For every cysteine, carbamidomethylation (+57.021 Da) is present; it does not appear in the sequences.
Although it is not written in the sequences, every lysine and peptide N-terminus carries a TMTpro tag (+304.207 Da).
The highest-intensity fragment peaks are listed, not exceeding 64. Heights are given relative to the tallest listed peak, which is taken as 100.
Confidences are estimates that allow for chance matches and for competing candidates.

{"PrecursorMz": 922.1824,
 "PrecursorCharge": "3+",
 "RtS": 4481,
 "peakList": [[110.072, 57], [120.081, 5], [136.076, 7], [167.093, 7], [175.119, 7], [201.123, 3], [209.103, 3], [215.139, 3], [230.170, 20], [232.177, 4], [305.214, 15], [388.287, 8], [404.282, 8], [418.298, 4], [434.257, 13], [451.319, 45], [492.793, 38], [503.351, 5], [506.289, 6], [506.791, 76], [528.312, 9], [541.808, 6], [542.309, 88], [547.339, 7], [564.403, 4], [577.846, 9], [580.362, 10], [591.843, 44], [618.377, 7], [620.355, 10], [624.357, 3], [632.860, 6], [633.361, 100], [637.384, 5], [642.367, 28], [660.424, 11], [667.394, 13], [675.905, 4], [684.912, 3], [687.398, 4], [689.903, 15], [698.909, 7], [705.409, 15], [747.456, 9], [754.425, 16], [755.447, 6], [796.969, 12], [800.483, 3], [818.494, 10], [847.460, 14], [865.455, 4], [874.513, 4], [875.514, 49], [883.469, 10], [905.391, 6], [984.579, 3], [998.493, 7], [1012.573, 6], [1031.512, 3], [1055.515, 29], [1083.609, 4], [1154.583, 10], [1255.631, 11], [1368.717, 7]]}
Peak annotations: 451.32 (y1); 580.36 (y2); 667.39 (y3); 754.43 (y4); 883.47 (y5); 998.49 (y6); 1055.52 (y7); 1154.58 (y8); 1255.63 (y9); 1368.72 (y10); 434.26 (b1); 547.34 (b2); 660.42 (b3); 747.46 (b4); 818.49 (b5); 875.51 (b6); 1012.57 (b7); 506.79 (b7++); 1083.61 (b8); 542.31 (b8++); 591.84 (b9++); 642.37 (b10++); 698.91 (b11++); 755.45 (b12++); 865.46 (y5-H2O); 800.48 (b5-H2O); 633.36 (b10-H2O++); 689.90 (b11-H2O++); 796.97 (b13-H2O++); 984.58 (a7); 201.12 (internal LS); 209.10 (internal HA); 215.14 (internal TI); 110.07 (imm H); 305.21 (tag ion)
Potential peptides:
1. ELLSAGHAVTILTVGDESSEK - 0.99
Modifications: only the fixed ones; Chemical formula: C108[13C]14H204N26[15N]4O41; Calculated monoisotopic mass: 2763.5151 Da; Matched intensity: 76%; Measured neutral mass: 2763.525 Da; Residues the ladder does not order: none

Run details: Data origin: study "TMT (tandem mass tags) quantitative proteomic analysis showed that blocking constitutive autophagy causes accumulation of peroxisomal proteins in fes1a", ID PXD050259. The sample was taken from Arabidopsis thaliana. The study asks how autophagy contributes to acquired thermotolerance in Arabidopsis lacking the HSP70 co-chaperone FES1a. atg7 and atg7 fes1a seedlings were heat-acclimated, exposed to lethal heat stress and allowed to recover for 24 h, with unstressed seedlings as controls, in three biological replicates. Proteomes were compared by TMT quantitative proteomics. Proteolysis was carried out with trypsin. These are HCD spectra acquired on Q Exactive HF.